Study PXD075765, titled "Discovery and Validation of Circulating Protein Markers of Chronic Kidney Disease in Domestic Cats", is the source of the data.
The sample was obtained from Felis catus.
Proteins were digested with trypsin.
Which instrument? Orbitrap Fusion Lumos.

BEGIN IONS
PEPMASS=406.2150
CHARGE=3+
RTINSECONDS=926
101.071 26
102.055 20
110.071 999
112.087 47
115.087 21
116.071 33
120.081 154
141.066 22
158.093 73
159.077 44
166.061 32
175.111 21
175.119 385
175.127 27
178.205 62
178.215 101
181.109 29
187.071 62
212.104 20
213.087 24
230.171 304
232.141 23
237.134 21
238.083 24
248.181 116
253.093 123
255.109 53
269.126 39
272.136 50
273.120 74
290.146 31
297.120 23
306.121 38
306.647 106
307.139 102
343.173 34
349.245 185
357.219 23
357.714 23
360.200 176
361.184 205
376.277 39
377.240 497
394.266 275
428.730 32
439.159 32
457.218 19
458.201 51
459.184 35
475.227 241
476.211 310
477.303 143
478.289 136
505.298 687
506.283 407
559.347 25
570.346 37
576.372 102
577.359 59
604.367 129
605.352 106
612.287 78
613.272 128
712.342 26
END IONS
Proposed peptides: {"[TMT6plex]-FQVHDAN[Deamidated]R": "99%"}
Modified residues: a TMT 6/10/11-plex tag on the N-terminus and deamidation on N7
Molecular formula: C50[13C]4H82N15[15N]O16
Calculated monoisotopic mass: 1215.6199 Da
Backbone bonds with an ion: 7 of 7
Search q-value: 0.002
Taxon: Felis catus
Observed mass: 1215.623 Da
Order taken from the database: none
Matched peaks: Q immonium = 101.071, H immonium = 110.071, R-17 immonium = 112.087, F immonium = 120.081, y1-17 = 158.093, internal DA-28 = 159.077, y1 = 175.119, internal DA = 187.071, tag ion = 230.171, internal VH = 237.134, internal HD = 253.093, y2-18 = 272.136, y2-17 = 273.120, y2 = 290.146, y5^2 = 307.139, y3-18 = 343.173, a1 = 349.245, y3 = 361.184, b1 = 377.240, b5^2 = 428.730, internal HDAN[Deamidated] = 439.159, y4-18 = 458.201, y4-17 = 459.184, y4 = 476.211, a2 = 477.303, b2 = 505.298, a3 = 576.372, b3 = 604.367, y5 = 613.272, y6 = 712.342